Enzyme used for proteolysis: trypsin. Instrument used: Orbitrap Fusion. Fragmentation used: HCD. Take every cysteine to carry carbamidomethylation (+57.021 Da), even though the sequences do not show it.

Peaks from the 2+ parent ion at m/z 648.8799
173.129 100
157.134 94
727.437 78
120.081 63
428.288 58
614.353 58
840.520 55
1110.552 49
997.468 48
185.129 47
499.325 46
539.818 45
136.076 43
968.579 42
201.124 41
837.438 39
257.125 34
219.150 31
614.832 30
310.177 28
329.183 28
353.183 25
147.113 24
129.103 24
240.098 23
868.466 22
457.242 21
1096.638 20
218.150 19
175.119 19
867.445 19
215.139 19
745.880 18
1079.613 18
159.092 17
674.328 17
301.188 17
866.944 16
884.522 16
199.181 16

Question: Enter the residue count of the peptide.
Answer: Peptide length = 12 residues.

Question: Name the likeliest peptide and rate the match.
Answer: SIQQLLDAPLAK [very high]

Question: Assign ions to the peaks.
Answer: 173.129 = a2+; 157.134 = internal LA-CO; 727.437 = y7+; 428.288 = y4+; 614.353 = y6+; 840.520 = y8+; 185.129 = internal LA; 499.325 = y5+; 539.818 = y10-H2O++; 968.579 = y9+; 201.124 = b2+; 257.125 = internal QQ; 329.183 = b3+; 147.113 = y1+; 129.103 = y1-H2O+; 457.242 = b4+; 1096.638 = y10+; 218.150 = y2+; 1079.613 = b10+; 301.188 = a3+

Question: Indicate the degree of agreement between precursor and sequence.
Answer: The theoretical m/z is 648.8797, which gives an error of +0.3 ppm.

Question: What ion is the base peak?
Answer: m/z 173.129 is labelled a2+, which refers to the first 2 residues (SI), charge 1+, minus CO.

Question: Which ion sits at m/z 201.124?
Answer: The ion b2+ gives the peak at m/z 201.124; it corresponds to the first 2 residues (SI), charge 1+.